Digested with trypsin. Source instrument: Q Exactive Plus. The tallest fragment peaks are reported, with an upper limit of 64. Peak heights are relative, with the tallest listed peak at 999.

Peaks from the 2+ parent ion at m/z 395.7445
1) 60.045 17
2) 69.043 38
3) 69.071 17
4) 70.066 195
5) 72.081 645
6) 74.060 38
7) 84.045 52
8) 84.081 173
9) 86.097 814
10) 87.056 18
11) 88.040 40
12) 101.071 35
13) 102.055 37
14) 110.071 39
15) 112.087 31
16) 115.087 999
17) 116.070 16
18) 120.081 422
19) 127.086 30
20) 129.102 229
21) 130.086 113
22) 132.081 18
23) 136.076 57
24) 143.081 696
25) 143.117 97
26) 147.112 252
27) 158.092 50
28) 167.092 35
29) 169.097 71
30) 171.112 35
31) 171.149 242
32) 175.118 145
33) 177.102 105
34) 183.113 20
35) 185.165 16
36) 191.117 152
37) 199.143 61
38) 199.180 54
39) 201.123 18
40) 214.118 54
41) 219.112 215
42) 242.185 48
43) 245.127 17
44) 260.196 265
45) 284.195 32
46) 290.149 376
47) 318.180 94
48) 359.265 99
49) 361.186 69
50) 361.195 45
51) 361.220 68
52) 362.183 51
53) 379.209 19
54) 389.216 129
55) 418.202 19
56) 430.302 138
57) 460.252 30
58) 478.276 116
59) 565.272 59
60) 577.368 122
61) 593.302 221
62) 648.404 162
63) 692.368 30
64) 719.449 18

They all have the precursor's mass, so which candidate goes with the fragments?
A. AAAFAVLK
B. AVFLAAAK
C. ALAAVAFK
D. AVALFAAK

Choose A, AAAFAVLK. Ion types: b and y; matched: 10 for A, 4 for B, 2 for C and 3 for D.

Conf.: 0.99
Fragment annotation: {"72.081": "V immonium", "84.081": "K-NH3 immonium", "86.097": "L/I immonium", "115.087": "a2", "120.081": "F immonium", "129.102": "y1-H2O", "130.086": "y1-NH3", "143.081": "b2", "143.117": "AV-CO internal", "147.112": "y1", "171.112": "AV internal", "191.117": "AF-CO internal", "214.118": "b3", "219.112": "AF internal", "242.185": "y2-H2O", "260.196": "y2", "284.195": "AVL internal", "290.149": "AAF internal", "318.180": "FAV internal", "359.265": "y3", "361.186": "b4", "389.216": "AFAV internal", "430.302": "y4", "577.368": "y5", "648.404": "y6", "719.449": "y7"}